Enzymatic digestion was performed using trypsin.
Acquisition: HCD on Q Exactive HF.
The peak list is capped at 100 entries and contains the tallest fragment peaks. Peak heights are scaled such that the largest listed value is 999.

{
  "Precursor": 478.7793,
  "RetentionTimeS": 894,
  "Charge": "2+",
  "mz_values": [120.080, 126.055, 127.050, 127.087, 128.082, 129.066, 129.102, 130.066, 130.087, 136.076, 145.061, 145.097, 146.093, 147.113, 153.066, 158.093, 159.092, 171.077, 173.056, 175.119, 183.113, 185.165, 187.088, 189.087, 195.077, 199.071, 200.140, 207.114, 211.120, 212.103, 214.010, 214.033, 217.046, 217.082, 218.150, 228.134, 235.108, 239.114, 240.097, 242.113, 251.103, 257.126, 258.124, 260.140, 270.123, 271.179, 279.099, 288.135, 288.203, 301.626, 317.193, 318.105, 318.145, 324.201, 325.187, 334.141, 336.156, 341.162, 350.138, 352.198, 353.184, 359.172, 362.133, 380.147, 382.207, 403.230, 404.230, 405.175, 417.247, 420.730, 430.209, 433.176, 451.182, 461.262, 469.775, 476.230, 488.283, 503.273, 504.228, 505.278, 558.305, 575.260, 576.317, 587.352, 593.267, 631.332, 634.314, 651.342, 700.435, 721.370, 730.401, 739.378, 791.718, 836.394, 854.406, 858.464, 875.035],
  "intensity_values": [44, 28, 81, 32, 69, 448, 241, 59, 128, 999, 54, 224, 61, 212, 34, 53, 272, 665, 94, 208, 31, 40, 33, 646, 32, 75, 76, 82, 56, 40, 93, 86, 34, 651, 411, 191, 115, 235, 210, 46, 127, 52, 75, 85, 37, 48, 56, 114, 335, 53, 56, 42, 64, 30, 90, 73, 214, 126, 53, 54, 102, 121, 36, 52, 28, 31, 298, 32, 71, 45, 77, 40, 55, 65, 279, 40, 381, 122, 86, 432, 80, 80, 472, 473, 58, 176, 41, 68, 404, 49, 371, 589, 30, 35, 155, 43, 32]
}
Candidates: {"QQIVAELR": "confident, 99%"}
Theoretical neutral mass: 955.5451 Da
Mass error: -1.1 ppm
Explained intensity: 20%
Backbone bonds with an ion: 6 of 7
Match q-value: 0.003
Observed mass: 955.544 Da
Residues whose order the peaks leave open: none
Fragment annotation: y5 587.352 | y6 700.435 | y4 488.283 | y2 288.203 | precursor-H2O²⁺ 469.775 | b2-H2O 239.114 | b2-NH3 240.097 | y1 175.119 | b3-NH3 353.184 | y3 417.247 | b6-H2O 651.342 | b3-H2O 352.198 | y1-NH3 158.093 | b2 257.126 | y2-NH3 271.179
Apparently also in the isolation window: VQVQWAAR (2+), giving b2 228.134 | y3 317.193 | y4 503.273 | y5 631.332 | y6 730.401 | y7 858.464